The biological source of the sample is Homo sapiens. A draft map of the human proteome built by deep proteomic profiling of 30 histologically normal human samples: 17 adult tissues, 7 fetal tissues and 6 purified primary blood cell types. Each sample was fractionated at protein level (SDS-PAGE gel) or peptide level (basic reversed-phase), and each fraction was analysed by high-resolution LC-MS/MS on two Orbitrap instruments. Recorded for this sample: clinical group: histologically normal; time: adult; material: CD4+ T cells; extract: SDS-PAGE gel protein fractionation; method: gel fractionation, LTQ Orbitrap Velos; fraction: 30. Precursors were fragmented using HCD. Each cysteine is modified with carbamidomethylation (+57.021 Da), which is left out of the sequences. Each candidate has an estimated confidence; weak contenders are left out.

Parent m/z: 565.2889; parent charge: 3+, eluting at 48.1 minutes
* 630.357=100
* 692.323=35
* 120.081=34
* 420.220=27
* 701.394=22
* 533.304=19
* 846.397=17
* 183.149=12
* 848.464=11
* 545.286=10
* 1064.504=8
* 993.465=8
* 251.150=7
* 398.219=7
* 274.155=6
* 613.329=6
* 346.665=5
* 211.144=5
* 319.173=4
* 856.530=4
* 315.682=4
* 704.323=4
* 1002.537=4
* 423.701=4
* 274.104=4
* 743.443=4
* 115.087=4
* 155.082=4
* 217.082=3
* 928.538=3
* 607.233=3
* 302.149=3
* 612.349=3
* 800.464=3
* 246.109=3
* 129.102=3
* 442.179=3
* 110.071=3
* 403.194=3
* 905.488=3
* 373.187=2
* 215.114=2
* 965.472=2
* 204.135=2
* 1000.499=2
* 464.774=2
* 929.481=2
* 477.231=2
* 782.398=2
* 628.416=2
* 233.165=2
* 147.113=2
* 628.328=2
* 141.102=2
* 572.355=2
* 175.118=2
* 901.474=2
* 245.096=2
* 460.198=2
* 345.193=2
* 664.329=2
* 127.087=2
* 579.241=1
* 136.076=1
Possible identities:
  LHFFM(ox)PGFAPLTSRG [99%]
Modifications: oxidation on M5; Mass error: +0.1 ppm; Precursor neutral mass: 1692.845 Da; Residues the ladder does not order: L1-H2, S13-G15
Fragment ions: Imm-H at 110.071 | Imm-F at 120.081 | internal-PG-CO at 127.087 | internal-PG at 155.082 | internal-PL-CO at 183.149 | internal-PL at 211.144 | y2-NH3 at 215.114 | internal-M(ox)P at 245.096 | b2 at 251.150 | y3-NH3 at 302.149 | y6^2 at 315.682 | y3 at 319.173 | b5^2 at 346.665 | internal-PGFA at 373.187 | b3 at 398.219 | y4-NH3 at 403.194 | y4 at 420.220 | b7^2 at 423.701 | internal-FFM(ox) at 442.179 | y5 at 533.304 | b4 at 545.286 | internal-HFFM(ox) at 579.241 | y6-H2O at 612.349 | y6-NH3 at 613.329 | b5-CH4SO at 628.328 | y6 at 630.357 | a5 at 664.329 | b5 at 692.323 | y7 at 701.394 | b7-CH4SO at 782.398 | b7 at 846.397 | y8 at 848.464 | y9 at 905.488 | a8 at 965.472 | b8 at 993.465 | b9-CH4SO at 1000.499 | y10 at 1002.537 | b9 at 1064.504